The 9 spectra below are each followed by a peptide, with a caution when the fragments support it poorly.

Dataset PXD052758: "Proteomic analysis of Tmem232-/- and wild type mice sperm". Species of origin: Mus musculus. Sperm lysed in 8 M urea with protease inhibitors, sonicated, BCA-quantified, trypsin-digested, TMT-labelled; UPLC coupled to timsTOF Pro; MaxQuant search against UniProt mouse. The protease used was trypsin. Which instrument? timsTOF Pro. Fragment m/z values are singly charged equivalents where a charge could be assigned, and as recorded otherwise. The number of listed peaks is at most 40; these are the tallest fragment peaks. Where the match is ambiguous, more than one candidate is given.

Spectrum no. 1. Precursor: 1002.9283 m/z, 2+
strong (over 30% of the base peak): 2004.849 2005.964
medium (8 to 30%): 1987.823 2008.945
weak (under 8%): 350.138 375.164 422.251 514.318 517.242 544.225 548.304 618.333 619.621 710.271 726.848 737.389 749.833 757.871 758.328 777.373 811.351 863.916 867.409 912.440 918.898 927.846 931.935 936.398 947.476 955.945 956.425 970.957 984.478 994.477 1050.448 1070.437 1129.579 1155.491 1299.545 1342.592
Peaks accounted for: nothing assigned
Ranking: not identified

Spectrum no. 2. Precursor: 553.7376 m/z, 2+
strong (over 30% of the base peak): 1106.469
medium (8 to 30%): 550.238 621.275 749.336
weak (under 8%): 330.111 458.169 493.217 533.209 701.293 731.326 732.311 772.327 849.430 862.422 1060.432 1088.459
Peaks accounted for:
493.22	y4
550.24	y5 +G
621.28	y6 +A
749.34	y7 +Q
862.42	y8 +I
701.29	b7
772.33	b8 +A
533.21	y5-NH3
731.33	y7-H2O
732.31	y7-NH3
1106.47	prec
Ranking:
- M[Oxidation]D[Dehydrated]IQAGSAC[Carbamidomethyl]R (highly likely)
Formula: C42H71N15O16S2; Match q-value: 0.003

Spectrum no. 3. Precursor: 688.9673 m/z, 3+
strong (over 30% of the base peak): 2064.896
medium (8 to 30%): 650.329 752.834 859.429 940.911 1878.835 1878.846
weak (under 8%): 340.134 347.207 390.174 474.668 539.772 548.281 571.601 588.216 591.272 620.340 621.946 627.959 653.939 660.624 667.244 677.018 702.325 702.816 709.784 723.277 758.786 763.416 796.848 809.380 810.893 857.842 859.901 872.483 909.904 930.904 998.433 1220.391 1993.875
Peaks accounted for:
620.34	y6
702.33	y13++
752.83	y14++ +T
809.38	y15++ +I
859.90	y16++ +T
1878.84	y17 +C[Carbamidomethyl]
1993.88	y18 +D
930.90	y17-H2O++
2064.90	prec
Ranking:
- ADC[Carbamidomethyl]TITMADSDLLALMTGK and a calcium ion in place of two protons (+37.947 Da), position not fixed by the fragments (about even)

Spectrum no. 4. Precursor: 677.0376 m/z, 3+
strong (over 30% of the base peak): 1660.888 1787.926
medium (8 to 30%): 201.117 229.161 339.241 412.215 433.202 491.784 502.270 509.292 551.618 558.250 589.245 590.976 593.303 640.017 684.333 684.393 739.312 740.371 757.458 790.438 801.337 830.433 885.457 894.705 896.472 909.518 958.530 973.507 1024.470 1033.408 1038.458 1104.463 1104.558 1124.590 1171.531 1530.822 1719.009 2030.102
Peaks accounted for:
757.46	y6
830.43	y14++
1787.93	y15 +Q
958.53	y16++ +K
684.33	b5
491.78	y9-H2O++
885.46	y15-H2O++
Ranking:
- LKQEYFVVAATLQDIIR + a sodium ion in place of a proton (+21.982 Da) (site open) (less likely)
- LGDAKDSVREQDQTLLLK (less likely)

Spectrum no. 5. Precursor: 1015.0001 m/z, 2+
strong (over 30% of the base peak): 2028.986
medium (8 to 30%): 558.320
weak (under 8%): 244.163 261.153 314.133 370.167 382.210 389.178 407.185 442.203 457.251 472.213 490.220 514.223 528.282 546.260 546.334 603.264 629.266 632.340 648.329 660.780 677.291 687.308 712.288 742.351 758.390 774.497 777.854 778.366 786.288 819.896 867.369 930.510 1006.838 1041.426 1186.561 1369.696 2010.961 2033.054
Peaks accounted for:
261.15	y2 +NK
546.33	y5 +ATL
758.39	y14++
514.22	b4
867.37	b7 +SEH
1041.43	b9 +SS
629.27	b11++ +DT
742.35	b13++ +LL
777.85	b14++ +A
712.29	b6-H2O
2028.99	prec
Ranking:
- [Delta:H(2)C(2)]-VC[Carbamidomethyl]IDSEHSSDTLLATLNK (about even)

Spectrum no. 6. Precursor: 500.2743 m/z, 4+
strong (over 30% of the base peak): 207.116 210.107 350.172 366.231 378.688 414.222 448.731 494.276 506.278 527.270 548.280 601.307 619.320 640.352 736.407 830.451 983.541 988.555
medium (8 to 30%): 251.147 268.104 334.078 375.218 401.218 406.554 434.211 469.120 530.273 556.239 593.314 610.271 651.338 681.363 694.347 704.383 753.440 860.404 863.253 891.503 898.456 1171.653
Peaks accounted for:
527.27	y5
640.35	y6 +L
753.44	y7 +L
494.28	y9++ +PH
1171.65	y11 +AL
548.28	b6
619.32	b7 +A
378.69	b8++ +H
898.46	b10 +AA
506.28	b11++ +L
736.41	b15++
530.27	b6-H2O
601.31	b7-H2O
Ranking:
- QAPAPT[Dehydrated]AHAALPHLLHASGR (less likely)

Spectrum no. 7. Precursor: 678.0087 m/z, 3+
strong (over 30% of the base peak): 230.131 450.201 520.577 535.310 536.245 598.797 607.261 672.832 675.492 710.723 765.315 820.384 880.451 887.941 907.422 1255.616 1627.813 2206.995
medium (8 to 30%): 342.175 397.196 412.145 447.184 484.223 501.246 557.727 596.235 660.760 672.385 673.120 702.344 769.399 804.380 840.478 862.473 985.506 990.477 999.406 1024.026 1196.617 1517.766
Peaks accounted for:
450.20	y4
820.38	y7 +LEQ
907.42	y8 +S
1627.81	y15
887.94	y16++ +F
501.25	b5-H2O
Ranking:
- GSIFNLGSHVLSLEQGN[Deamidated]MK (about even)

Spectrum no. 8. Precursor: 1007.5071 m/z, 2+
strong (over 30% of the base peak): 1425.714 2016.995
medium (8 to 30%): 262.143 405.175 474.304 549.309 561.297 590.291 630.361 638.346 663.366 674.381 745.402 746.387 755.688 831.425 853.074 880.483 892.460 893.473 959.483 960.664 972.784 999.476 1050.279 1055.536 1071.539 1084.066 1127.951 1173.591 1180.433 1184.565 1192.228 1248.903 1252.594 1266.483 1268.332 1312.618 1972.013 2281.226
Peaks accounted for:
630.36	y5
745.40	y6 +D
892.46	y7 +F
1055.54	y8 +Y
1184.57	y9 +E
1312.62	y10 +Q
1425.71	y11 +L
959.48	b8
1252.59	b10-NH3
405.18	internal-EQF
Ranking:
- ALEQFLQEYFDGNLK[Carbamyl]R (less likely)

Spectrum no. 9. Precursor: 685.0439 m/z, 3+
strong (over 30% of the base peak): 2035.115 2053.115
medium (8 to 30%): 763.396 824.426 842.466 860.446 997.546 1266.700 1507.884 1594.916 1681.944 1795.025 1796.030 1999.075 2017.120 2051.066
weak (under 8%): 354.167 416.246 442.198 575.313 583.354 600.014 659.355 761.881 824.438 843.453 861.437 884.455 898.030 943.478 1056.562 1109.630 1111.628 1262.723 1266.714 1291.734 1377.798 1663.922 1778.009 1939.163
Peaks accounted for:
575.31	y7
763.40	y9 +ST
860.45	y10 +P
943.48	y11 +T[Dehydrated]
1056.56	y12 +L
1266.70	y14 +PI
1507.88	y16 +LK
1594.92	y17 +S
1681.94	y18 +S
1795.03	y19 +L
898.03	y19++
884.46	b8
997.55	b9 +I
1778.01	y19-NH3
354.17	b3-H2O
2053.12	prec
416.25	internal-SSLK
1796.03	y19 M+1
Ranking:
- EELSSLKPILT[Dehydrated]PSTGAGVGSK (highly likely)
Formula: C90H153N23O31; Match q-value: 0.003; From protein: Collagen alpha-3(VI) chain (Col6a3, E9PWQ3)